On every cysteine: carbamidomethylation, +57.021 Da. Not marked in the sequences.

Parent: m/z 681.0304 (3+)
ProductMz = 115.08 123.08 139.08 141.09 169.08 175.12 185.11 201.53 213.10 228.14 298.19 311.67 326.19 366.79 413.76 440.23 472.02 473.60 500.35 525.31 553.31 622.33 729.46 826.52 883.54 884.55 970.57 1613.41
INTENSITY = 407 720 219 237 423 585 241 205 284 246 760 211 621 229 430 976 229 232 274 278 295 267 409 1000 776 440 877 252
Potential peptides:
1. (+26.02)-IWNLSENSTSGPTQLVLR (85%)
2. something else (15%)
Mods: an acetaldehyde adduct on the N-terminus
Monoisotopic mass: 2040.0640 Da
Precursor mass error: +2.6 ppm
Explained intensity: 62%
Source protein: F-box-like/WD repeat-containing protein TBL1XR1 (Tbl1xr1, Q8BHJ5)
Precursor neutral mass: 2040.069 Da
Fragment ions:
175.12: y_1
228.14: internal NL
298.19: a_2
326.19: b_2
413.76: y_7²⁺
440.23: b_3
500.35: y_4
553.31: b_4
622.33: b_5-H2O
729.46: y_6
826.52: y_7
883.54: y_8
970.57: y_9

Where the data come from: The sample analysed here came from Mus musculus. Protease for the digest: trypsin. Note that fragmentation was by HCD.